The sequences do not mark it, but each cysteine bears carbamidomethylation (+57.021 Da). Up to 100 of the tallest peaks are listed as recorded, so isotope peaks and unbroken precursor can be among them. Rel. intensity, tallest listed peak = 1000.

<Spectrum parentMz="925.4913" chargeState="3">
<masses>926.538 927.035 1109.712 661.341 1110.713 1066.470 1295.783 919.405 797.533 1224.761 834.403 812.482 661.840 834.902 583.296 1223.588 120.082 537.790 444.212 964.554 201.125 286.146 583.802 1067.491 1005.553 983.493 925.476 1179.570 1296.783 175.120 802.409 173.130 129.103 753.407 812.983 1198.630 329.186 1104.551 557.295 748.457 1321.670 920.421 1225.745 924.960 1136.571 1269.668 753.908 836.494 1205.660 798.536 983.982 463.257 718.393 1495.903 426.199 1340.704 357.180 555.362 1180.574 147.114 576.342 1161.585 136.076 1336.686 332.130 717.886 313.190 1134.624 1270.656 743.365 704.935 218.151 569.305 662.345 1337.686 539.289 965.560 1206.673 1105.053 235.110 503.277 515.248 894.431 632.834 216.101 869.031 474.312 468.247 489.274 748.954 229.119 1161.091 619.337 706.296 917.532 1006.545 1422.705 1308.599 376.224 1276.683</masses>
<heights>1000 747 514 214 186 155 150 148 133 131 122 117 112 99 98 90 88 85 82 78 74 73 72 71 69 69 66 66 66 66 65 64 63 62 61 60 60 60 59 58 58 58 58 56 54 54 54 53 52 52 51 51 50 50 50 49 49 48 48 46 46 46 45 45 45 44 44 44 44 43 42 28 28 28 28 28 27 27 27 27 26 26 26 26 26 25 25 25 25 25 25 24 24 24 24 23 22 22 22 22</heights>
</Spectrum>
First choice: HIRPDVSTVCVGLAASM(ox)GAFLLSAGTK
Confidence: 0.99
Close rivals: none
Modified residues: oxidation on M17
Calculated monoisotopic mass: 2773.4255 Da
Error: +9.6 ppm
Intensity explained: 23%
Observed mass: 2773.452 Da
Order taken from the database: H1-D5, S7-V9, S16-M17, G18-A19, F20-L21, A24-T26
Interpreted peaks: 147.114 is y1, 376.224 is y4, 463.257 is y5, 576.342 is y6, 836.494 is y8, 964.554 is y10, 1198.630 is y12, 1269.668 is y13, 1340.704 is y14, 619.337 is b5, 718.393 is b6, 1005.553 is b9, 503.277 is b9++, 583.296 is b10++, 632.834 is b11++, 1321.670 is b12, 661.341 is b12++, 717.886 is b13++, 753.407 is b14++, 129.103 is y1-H2O, 1134.624 is y12-CH4SO, 1205.660 is y13-CH4SO, 216.101 is SAG internal, 313.190 is GLAA internal, 329.186 is LSAG internal, 120.082 is immonium F, 583.802 is b10++ 13C, 661.840 is b12++ 13C, 662.345 is b12++ 13C2, 753.908 is b14++ 13C, 965.560 is y10 13C, 1206.673 is y13-CH4SO 13C

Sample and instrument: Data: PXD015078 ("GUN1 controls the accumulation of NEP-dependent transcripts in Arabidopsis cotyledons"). The sample is from Arabidopsis thaliana. Recorded for this sample: strain: Col-0; genotype: wild type; material: seedlings (cotyledons); treatment: none (no lincomycin); time: 6 days after sowing; extract: soluble protein fraction. Cleavage enzyme: trypsin. The mass spectrometer used for acquisition was Q Exactive.